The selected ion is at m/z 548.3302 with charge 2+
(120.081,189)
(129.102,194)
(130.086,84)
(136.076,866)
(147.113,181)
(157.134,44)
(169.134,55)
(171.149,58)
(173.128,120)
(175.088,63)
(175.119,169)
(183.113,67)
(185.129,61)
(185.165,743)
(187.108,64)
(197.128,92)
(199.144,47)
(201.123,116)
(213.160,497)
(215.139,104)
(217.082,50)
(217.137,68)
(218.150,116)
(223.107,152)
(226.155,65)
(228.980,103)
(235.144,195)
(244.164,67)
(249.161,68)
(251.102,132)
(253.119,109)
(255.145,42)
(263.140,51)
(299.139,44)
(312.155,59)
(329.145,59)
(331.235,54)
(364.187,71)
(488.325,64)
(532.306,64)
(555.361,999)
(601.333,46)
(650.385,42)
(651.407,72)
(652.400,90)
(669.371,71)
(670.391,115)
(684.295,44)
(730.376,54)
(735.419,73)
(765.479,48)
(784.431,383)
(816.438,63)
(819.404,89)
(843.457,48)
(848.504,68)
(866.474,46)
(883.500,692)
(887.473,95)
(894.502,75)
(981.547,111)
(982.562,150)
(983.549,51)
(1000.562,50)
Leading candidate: IVVNDPLAVR
Confidence in the match: very strong, 99%
Mass error: +1.0 ppm
Backbone bonds with an ion: 6 of 9
Observed mass: 1094.646 Da
Order taken from the database: P6-V9
Interpreted peaks: y1+ = 175.119; y5+ = 555.361; y6+ = 670.391; y7+ = 784.431; y8+ = 883.500; y9+ = 982.562; b2+ = 213.160; y8-NH3+ = 866.474; a2+ = 185.165; int LA-CO = 157.134; int VV-CO = 171.149; int LA = 185.129; int VV = 199.144; int VND = 329.145

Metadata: Sample details: organism: Metallosphaera javensis and Candidatus Micrarchaeota ARM-1; material: whole cells; treatment: co-culture with symbiont ARM-1. Protease used: trypsin. The instrument was Orbitrap Exploris 480, and the fragmentation method was HCD.